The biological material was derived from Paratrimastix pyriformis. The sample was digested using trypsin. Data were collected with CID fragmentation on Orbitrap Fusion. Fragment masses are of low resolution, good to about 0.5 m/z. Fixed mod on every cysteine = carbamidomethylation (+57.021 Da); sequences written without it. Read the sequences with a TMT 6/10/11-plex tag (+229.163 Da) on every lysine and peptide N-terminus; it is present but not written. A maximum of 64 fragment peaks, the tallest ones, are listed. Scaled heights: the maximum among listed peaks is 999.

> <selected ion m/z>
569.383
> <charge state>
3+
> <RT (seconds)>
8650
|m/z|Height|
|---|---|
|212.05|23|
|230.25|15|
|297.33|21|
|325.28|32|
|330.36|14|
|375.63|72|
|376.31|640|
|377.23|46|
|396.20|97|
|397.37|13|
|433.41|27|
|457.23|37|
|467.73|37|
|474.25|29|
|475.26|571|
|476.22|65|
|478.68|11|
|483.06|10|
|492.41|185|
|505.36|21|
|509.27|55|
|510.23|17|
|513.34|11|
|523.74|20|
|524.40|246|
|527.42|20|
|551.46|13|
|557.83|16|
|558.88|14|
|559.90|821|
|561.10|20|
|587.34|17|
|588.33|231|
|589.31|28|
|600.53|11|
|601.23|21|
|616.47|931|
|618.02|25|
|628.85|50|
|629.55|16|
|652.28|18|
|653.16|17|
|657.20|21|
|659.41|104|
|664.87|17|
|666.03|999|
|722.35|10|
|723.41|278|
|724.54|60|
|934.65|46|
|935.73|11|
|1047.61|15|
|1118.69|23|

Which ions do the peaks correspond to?
ion	m/z
y1+	376.31
y1+ 13C	377.23
y2-H2O+	457.23
b8++	467.73
y2+	475.26
y2+ 13C	476.22
y8++	492.41
b3+	513.34
b9++	524.40
b10++	559.90
y3+	588.33
y3+ 13C	589.31
b11++	616.47
y4+	659.41
b12++	666.03
b5+	723.41
b5+ 13C	724.54
b8+	934.65
b8+ 13C	935.73
b9+	1047.61
b10+	1118.69

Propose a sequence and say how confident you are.
LLGPIPGGLALVK (very high)

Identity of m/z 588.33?
That peak, m/z 588.33, is y3+: the last 3 residues (LVK), charge 1+.

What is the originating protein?
Eukaryotic translation initiation factor 3 subunit E (PAPYR_4895, A0ABQ8UM88), residues 792 to 804.

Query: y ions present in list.
y1, y2, y3, y4 and y8.